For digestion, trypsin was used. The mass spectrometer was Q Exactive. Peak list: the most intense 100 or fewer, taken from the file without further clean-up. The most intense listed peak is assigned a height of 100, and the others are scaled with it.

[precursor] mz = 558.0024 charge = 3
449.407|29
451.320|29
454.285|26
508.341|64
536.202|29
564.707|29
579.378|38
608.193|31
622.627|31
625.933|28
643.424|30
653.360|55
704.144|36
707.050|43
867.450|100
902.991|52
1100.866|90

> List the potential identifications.
#1 (+304.21)-SFNVDLLAGK(+304.21) (prob. 99%)

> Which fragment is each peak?
* 451.320 = y1
* 508.341 = y2
* 579.378 = y3
* 653.360 = b3
* 867.450 = b5

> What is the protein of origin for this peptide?
Galectin-8 (LGALS8, O00214), residues 213 to 222.

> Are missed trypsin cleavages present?
No site was missed.